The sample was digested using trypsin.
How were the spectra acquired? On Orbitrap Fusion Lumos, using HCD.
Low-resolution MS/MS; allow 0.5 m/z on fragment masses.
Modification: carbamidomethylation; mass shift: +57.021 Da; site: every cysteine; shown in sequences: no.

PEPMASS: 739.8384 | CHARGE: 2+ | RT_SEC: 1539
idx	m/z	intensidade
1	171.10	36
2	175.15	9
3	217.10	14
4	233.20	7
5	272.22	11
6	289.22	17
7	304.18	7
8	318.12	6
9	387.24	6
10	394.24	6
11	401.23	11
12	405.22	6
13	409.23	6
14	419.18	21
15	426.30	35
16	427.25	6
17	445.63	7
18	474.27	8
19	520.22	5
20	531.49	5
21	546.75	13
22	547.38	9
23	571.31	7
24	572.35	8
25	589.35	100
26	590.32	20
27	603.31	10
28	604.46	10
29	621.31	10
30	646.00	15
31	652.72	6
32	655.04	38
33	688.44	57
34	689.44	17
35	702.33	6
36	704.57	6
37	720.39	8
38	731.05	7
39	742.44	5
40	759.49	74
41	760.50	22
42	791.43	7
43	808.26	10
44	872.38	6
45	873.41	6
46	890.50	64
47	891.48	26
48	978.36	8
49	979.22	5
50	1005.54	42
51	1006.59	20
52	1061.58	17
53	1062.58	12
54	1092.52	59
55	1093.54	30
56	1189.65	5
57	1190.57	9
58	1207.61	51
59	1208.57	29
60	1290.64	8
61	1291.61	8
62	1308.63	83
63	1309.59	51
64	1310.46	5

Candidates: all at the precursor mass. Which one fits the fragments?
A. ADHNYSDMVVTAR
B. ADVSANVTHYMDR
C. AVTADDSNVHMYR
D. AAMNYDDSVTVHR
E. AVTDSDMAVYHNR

Selected: E, AVTDSDMAVYHNR.

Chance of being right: 99%
Identified fragments:
y4 or b6: 589.35
y11: 1308.63
y6: 759.49
y7: 890.50
y9: 1092.52
y5: 688.44
y10: 1207.61
y11 13C: 1309.59
y8: 1005.54
y11^2+: 655.04
b2: 171.10
y3: 426.30
y9 13C: 1093.54
y10 13C: 1208.57
y7 13C: 891.48
y6 13C: 760.50
y8 13C: 1006.59
y5 13C: 689.44
y2: 289.22
y11-H2O^2+: 646.00
y9^2+: 546.75
b3: 272.22
y10^2+: 604.46
y1: 175.15
b11: 1190.57
y11-NH3: 1291.61
b5: 474.27
b7: 720.39
y4-NH3: 572.35
y11-H2O: 1290.64
b8: 791.43
parent-H2O^2+: 731.05
b4: 387.24
y12^2+: 704.57
y3 13C: 427.25
b7-H2O: 702.33
b9-H2O: 872.38
y3-NH3: 409.23
y10-H2O: 1189.65
y6-NH3: 742.44